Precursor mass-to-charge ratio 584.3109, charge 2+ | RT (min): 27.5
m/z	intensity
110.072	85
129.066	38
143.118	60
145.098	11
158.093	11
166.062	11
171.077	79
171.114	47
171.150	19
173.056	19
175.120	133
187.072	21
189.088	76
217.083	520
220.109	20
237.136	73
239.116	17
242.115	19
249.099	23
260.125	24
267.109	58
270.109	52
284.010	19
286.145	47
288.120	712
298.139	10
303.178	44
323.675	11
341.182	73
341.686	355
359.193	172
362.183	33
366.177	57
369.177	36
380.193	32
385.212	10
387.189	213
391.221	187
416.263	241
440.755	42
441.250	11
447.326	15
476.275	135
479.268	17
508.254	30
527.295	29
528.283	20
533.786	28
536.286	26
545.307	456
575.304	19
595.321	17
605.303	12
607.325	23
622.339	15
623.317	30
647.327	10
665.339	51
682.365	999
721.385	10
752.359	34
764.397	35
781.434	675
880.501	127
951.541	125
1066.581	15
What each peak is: 110.072 immonium H | 143.118 int AV-CO | 158.093 y1-NH3 | 171.114 int AV | 175.120 y1 | 187.072 int DA | 189.088 a2 | 217.083 b2 | 237.136 int VH | 239.116 int HE-CO | 249.099 int HE-H2O | 260.125 a3 | 267.109 int HE | 270.109 b3-H2O | 288.120 b3 | 303.178 y2 | 341.686 y5 2+ | 359.193 a4 | 362.183 int HEI-H2O | 366.177 int VHE | 369.177 b4-H2O | 380.193 int HEI | 385.212 int DAVV | 387.189 b4 | 391.221 y6 2+ | 416.263 y3 | 440.755 y7 2+ | 476.275 y8 2+ | 508.254 int HEIQ | 527.295 y4-H2O | 528.283 y4-NH3 | 533.786 y9 2+ | 545.307 y4 | 575.304 precursor-H2O 2+ | 595.321 a6 | 605.303 b6-H2O | 623.317 b6 | 665.339 y5-NH3 | 682.365 y5 | 752.359 b7 | 781.434 y6 | 880.501 y7 | 951.541 y8
Best candidate: TDAVVHEIQR (0.99)
Elemental formula: C49H82N16O17 | Calculated mass: 1166.6044 Da | Explained intensity: 92% | Backbone bonds with an ion: 9 of 9 | Observed mass: 1166.607 Da

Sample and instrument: The sample is from Homo sapiens. The peptide ions were fragmented by HCD.